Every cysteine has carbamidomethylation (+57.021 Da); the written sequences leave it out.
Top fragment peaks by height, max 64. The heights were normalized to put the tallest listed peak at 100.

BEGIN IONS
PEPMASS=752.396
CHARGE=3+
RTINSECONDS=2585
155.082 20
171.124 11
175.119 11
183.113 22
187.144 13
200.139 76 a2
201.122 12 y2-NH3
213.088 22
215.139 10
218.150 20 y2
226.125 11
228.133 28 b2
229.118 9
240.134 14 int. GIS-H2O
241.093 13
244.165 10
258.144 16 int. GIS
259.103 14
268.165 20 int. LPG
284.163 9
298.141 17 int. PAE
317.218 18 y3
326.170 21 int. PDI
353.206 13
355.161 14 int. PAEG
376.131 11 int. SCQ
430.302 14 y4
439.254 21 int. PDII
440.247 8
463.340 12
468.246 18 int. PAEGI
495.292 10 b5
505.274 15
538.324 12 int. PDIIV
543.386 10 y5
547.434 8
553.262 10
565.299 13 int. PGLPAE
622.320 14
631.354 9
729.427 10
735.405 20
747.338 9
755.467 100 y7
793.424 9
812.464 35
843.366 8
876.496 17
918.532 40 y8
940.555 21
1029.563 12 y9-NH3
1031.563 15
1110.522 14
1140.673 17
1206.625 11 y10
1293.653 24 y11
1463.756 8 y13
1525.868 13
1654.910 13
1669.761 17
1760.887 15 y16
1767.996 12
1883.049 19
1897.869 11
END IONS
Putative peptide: NLPGLPAEGISCQYPDIIVAK
How sure: secure
Not ruled out: none
Bond coverage: 11 of 20
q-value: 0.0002
Source protein: DNA-directed RNA polymerases I and III subunit RPAC1 (LOC112282448, A9T5P0)
Position in protein: 200-220

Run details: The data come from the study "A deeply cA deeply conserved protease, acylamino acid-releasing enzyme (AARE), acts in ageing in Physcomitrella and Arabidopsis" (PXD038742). The study examines the role of acylamino acid-releasing enzymes (AARE), proteases acting on oxidized proteins, in plant ageing in the moss Physcomitrella and in Arabidopsis. Proteomics here covers immunoprecipitations of Citrine-tagged PpAARE isoforms from Physcomitrella protonema to identify the tagged protein and its interaction partners, including other AARE isoforms. Conditions of this sample: organism: Physcomitrella patens. enzyme=trypsin. The data come from Q Exactive.